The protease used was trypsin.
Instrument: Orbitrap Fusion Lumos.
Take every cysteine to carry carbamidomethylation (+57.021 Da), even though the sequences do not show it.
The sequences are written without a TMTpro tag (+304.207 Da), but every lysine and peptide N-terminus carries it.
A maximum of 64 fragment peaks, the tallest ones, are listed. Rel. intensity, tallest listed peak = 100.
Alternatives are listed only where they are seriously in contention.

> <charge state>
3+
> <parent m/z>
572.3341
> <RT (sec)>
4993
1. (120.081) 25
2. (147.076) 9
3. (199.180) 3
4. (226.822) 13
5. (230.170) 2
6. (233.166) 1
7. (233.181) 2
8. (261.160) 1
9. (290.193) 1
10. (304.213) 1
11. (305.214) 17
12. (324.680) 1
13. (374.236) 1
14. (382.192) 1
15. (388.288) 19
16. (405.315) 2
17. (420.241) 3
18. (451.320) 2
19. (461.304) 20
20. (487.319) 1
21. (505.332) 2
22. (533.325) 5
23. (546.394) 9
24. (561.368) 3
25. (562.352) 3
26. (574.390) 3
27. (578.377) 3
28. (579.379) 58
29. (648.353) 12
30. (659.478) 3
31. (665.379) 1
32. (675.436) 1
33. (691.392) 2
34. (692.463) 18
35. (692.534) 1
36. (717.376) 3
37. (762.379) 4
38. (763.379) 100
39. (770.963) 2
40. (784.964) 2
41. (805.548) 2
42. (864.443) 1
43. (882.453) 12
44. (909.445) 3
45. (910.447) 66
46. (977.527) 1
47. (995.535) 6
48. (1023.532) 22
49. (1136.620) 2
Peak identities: 120.081 -> imm. F, 147.076 -> y1, 233.166 -> internal FL-CO, 261.160 -> internal FL, 290.193 -> y2²⁺, 305.214 -> intact tag, 420.241 -> b1, 505.332 -> a2, 533.325 -> b2, 546.394 -> internal IK, 561.368 -> y2-H2O, 562.352 -> y2-NH3, 579.379 -> y2, 648.353 -> b3, 659.478 -> internal LIK, 675.436 -> y3-NH3, 692.463 -> y3, 763.379 -> b4, 784.964 -> b8²⁺, 805.548 -> y4, 882.453 -> a5, 910.447 -> b5, 995.535 -> a6, 1023.532 -> b6, 1136.620 -> b7
Rank 1: S(+27.99)LDDFLIKQ [90%]
Modified residues: formylation on S1 | Chemical formula: C66[13C]14H129N13[15N]4O23 | Theoretical neutral mass: 1713.9798 Da | Mass error: +0.4 ppm | Cleavages seen: 8 of 8 | Order not shown by the fragments: none